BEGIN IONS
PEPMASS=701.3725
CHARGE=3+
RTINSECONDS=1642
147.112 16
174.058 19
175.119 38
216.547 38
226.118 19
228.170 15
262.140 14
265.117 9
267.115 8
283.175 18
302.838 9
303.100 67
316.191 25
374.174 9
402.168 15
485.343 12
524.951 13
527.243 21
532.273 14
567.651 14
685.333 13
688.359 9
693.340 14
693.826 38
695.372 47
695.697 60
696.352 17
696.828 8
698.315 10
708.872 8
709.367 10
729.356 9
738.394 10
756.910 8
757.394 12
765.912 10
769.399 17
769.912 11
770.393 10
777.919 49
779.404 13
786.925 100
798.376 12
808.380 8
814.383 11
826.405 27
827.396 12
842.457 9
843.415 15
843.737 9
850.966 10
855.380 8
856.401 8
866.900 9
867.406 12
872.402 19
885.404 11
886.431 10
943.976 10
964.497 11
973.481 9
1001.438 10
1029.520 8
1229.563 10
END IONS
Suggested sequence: (ac)-MEVKPPPGRPQPDSGRRR 90%
Modifications: acetylation on the N-terminus
Molecular formula: C88H148N32O26S
Precursor error: -0.3 ppm
Matched intensity: 46%
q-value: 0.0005
Neutral mass: 2101.096 Da
Identified fragments:
m/z 175.119: y1
m/z 316.191: y5^2+
m/z 738.394: y13^2+
m/z 786.925: y14^2+
m/z 850.966: y15^2+
m/z 567.651: y15^3+
m/z 174.058: b1
m/z 303.100: b2
m/z 402.168: b3
m/z 964.497: b17^2+
m/z 777.919: y14-H2O^2+
m/z 842.457: y15-NH3^2+
m/z 374.174: a3
m/z 695.372: p-H2O^3+
m/z 695.697: p-NH3^3+
m/z 226.118: PQ internal
m/z 228.170: VK internal

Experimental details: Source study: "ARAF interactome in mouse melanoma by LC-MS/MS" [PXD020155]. Sample: Mus musculus. Protein digestion was performed with trypsin. Acquisition details: instrument Q Exactive HF-X, fragmentation HCD.